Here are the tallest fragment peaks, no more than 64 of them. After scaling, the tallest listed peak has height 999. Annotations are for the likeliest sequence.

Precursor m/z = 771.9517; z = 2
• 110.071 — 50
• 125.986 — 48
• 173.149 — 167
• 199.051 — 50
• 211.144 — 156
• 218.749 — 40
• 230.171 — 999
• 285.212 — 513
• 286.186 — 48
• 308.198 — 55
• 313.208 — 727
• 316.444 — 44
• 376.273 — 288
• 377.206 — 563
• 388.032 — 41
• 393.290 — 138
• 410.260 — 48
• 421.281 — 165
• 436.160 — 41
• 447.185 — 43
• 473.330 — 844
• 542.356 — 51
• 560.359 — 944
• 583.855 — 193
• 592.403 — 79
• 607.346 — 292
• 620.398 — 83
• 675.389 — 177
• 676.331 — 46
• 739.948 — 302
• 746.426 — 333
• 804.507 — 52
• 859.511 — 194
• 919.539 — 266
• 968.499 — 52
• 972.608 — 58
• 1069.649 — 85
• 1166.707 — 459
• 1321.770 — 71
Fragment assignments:
376.273 → y1 +K[TMT6plex]
473.330 → y2 +P
560.359 → y3 +S
675.389 → y4 +D
746.426 → y5 +A
859.511 → y6 +I
1069.649 → y8 +PL
1166.707 → y9 +P
583.855 → y9++
377.206 → b1 +[TMT6plex]-M[Oxidation]
542.356 → y3-H2O
410.260 → b2-CH4SO
620.398 → b4-CH4SO
211.144 → internal PL
308.198 → internal PPL
421.281 → internal PPLI
607.346 → internal PPLIAD
230.171 → whole tag
Rank 1: [TMT6plex]-M[Oxidation]PPLIADSPK[TMT6plex]
Probability correct: 99%
Mods: a TMT 6/10/11-plex tag on the N-terminus, oxidation on M1 and a TMT 6/10/11-plex tag on K10 | Calculated monoisotopic mass: 1541.8893 Da | Matched intensity: 67% | Bonds covered: 8 of 9 | Protein match: 5'-AMP-activated protein kinase catalytic subunit alpha-2 (PRKAA2, P54646) | Residues: 370-379 | Species: Homo sapiens | Precursor neutral mass: 1541.889 Da | Order not fixed by the main ion series: P3-L4

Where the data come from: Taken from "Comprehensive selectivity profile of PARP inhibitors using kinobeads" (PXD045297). The origin of the sample is Homo sapiens. The sample: material: lysate mix of HEK293, K-562, HepG2 cells and placenta; method: kinobeads pull-down, TMT labelled. Digestion: trypsin.